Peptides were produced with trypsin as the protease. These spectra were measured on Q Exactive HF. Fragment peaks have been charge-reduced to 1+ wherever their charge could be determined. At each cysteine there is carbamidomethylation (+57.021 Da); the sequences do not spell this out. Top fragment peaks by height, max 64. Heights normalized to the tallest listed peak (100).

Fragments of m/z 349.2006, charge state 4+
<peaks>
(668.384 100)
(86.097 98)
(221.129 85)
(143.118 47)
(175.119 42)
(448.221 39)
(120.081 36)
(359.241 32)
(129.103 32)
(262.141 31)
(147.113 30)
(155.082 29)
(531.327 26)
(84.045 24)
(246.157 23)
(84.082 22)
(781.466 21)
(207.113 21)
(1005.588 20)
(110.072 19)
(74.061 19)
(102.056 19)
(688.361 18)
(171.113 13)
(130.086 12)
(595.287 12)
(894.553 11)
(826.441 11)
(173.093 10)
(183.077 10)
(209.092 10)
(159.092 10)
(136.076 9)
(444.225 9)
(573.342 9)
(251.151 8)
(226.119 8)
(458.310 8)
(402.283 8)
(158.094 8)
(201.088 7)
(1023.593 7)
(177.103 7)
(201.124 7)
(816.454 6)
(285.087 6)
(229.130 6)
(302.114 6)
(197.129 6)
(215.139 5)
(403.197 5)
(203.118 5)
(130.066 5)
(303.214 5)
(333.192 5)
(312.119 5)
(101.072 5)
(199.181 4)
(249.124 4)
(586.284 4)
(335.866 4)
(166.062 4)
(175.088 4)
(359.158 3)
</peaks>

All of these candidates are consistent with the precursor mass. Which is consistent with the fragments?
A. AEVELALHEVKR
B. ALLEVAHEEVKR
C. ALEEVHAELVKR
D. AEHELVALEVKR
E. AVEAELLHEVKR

Best fit: E

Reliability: 99%
Annotation:
175.119	y1
303.214	y2
402.283	y3
531.327	y4
668.384	y5
781.466	y6
894.553	y7
1023.593	y8
171.113	b2
158.094	y1-NH3
1005.588	y8-H2O
143.118	a2
84.045	imm E-H2O
84.082	imm K-NH3
86.097	imm L/I
102.056	imm E
110.072	imm H